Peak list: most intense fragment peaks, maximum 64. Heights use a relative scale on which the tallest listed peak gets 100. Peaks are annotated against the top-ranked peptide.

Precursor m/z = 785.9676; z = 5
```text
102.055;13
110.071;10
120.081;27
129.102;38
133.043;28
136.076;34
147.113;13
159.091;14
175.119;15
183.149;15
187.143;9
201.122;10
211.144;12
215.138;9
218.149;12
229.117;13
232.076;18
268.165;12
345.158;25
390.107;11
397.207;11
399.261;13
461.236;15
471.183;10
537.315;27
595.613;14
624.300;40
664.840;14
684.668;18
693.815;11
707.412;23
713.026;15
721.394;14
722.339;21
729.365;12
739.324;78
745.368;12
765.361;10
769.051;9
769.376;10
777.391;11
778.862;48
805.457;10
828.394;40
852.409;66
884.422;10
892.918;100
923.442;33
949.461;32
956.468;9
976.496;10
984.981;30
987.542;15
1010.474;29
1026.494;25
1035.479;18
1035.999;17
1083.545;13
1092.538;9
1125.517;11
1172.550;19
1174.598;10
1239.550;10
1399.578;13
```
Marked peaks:
- y1+ +K, 147.113
- y2+ +A, 218.149
- y4+ +NE, 461.236
- y5+ +Y, 624.300
- y6+ +D, 739.324
- y7+ +L, 852.409
- y8+ +A, 923.442
- y9+ +S, 1010.474
- y10+ +D, 1125.517
- y11+ +N, 1239.550
- y12+ +C(+57.02), 1399.578
- b11++, 693.815
- b13++ +GL, 778.862
- b14++ +V, 828.394
- b15++ +E, 892.918
- b15+++, 595.613
- b16++ +L, 949.461
- b17++ +A, 984.981
- y1-H2O+, 129.102
- y2-NH3+, 201.122
- b18-H2O++, 1026.494
- internal TI-CO, 187.143
- internal TI, 215.138
- internal VE, 229.117
- internal C(+57.02)A, 232.076
- internal IC(+57.02)A, 345.158
- internal C(+57.02)ND, 390.107
- internal LATI, 399.261
- imm. E, 102.055
- imm. H, 110.071
- imm. C(cam), 133.043
- imm. Y, 136.076
Hits:
  DDKPVKC(+57.02)HQYDGLVELATIC(+57.02)ALC(+57.02)NDSALDYNEAK, probability 99%
Modified residues: carbamidomethylation on C7, carbamidomethylation on C20 and carbamidomethylation on C23 | Molecular formula: C166H261N45O59S3 | Monoisotopic mass: 3924.7968 Da | Mass error: +1.2 ppm | Bond coverage: 17 of 33 | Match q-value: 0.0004 | Source protein: Sarcoplasmic/endoplasmic reticulum calcium ATPase 2 (Atp2a2, O55143) | Protein's organism: Mus musculus | Order not shown by the fragments: D1-D11, G12-L13, T18-L22, N31-E32

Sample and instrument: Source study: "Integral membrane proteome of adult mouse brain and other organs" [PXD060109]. The sample is from Mus musculus. Recorded for this sample: genotype: wild type; material: heart; extract: integral membrane fraction (carbonate-extracted); time: adult. The protein sample was treated with trypsin for digestion.